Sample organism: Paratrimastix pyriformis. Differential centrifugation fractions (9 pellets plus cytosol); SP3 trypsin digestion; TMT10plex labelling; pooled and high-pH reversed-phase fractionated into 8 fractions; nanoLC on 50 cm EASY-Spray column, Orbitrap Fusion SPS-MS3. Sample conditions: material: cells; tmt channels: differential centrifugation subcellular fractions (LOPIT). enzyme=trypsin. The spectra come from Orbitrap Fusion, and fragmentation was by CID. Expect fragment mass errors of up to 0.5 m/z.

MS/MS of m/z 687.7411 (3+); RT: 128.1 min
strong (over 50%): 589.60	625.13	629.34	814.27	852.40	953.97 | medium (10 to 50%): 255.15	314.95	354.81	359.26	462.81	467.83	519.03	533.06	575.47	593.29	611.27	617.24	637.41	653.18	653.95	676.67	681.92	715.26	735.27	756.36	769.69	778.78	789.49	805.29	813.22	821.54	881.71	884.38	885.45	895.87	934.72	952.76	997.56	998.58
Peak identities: y(5) at 593.29 | y(6) at 756.36 | y(7) at 813.22 | y(8) at 884.38 | y(9) at 997.56 | y(15)^2+ at 852.40 | b(1) at 359.26 | b(3)^2+ at 314.95 | b(7)^2+ at 533.06 | b(8)^2+ at 589.60 | b(9)^2+ at 625.13 | b(11)^2+ at 735.27 | b(12)^2+ at 778.78 | b(13)^2+ at 814.27 | b(14)^2+ at 895.87 | y(2)-NH3 at 255.15 | b(3)-NH3 at 611.27 | b(5)-NH3 at 821.54 | b(12)-H2O^2+ at 769.69 | p-H2O^3+ at 681.92
Possible identities:
* (tmt)-EIRPLILLAGYSAYPR, probability 99%
Modified residues: a TMT 6/10/11-plex tag on the N-terminus; Formula: C94[13C]4H158N23[15N]O24; Matched intensity: 54%; Cleavages seen: 10 of 15; Neutral mass: 2060.201 Da; Order taken from the database: I2-R3, P4-L7, P15-R16